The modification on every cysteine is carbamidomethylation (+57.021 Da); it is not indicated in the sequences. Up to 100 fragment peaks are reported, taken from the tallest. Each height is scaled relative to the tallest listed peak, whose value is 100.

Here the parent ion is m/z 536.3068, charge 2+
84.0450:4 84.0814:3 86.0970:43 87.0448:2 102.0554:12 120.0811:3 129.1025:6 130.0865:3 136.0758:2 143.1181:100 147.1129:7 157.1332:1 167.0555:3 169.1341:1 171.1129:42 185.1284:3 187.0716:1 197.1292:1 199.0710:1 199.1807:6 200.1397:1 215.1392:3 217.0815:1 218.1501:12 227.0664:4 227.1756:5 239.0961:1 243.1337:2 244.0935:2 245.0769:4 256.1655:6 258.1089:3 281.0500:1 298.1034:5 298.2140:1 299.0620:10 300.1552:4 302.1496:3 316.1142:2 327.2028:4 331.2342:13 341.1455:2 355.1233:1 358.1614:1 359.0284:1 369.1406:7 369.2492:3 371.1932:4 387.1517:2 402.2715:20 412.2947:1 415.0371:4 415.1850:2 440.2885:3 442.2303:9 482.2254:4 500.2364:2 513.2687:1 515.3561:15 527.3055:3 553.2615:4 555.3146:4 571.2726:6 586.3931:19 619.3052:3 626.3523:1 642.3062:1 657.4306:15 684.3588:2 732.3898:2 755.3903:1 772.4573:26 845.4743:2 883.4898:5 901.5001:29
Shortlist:
  GLEDAALALAK (secure, 99%)
Modifications: none | Molecular formula: C47H82N12O16 | Calculated mass: 1070.5972 Da | Intensity explained: 81% | Bond coverage: 9 of 10 | Measured neutral mass: 1070.599 Da | Order not shown by the fragments: G1-L2
Annotation:
a2: 143.1181
Imm-L/I: 86.0970
b2: 171.1129
y9: 901.5001
y8: 772.4573
y4: 402.2715
y6: 586.3931
y7: 657.4306
y5: 515.3561
y3: 331.2342
Imm-E: 102.0554
y2: 218.1501
y1: 147.1129
y1-18: 129.1025
internal AAL: 256.1655
y9-18: 883.4898
internal EDA-18: 298.1034
internal AALA: 327.2028
internal ED: 245.0769
internal DAAL: 371.1932
Imm-E-18: 84.0450
internal ED-18: 227.0664
b3: 300.1552
internal DAA: 258.1089
internal ALAL: 369.2492
y1-17: 130.0865
Imm-K-17: 84.0814
prec-18^2: 527.3055
internal LE-28: 215.1392
internal AL: 185.1284
internal LE: 243.1337
internal EDAA: 387.1517
b4: 415.1850
internal EDA: 316.1142
y2-18: 200.1397
internal AL-28: 157.1332
internal LED: 358.1614
internal ED-28: 217.0815
internal LAL: 298.2140
internal DA: 187.0716

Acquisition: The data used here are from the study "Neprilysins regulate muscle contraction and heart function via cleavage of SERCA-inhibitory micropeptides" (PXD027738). The sample was sourced from Drosophila melanogaster. The study asks how the Drosophila endopeptidase Neprilysin 4 (Nep4) regulates SERCA-inhibitory Sarcolamban micropeptides, and through them muscle contraction and heart function. In this dataset, anti-GFP pull-downs from third instar larvae expressing GFP-tagged Nep4 in muscle were run to find interaction partners. Label-free quantification was planned against GFP-only control genotypes. Larval homogenates in DDM lysis buffer; anti-GFP MicroBead pull-down; on-column reduction, alkylation and trypsin/LysC digestion; nano-RP C18 LC, 60 min gradient; Q Exactive Plus Orbitrap with HCD; label-free quantification. The sample: material: third instar larvae; genotype: mef2-Gal4 > UAS-Nep4A::roGFP (muscle overexpression of GFP-tagged Nep4); treatment: bait: Nep4A::roGFP; extract: anti-GFP pull-down, on-bead tryptic digest. Proteins were proteolysed with trypsin.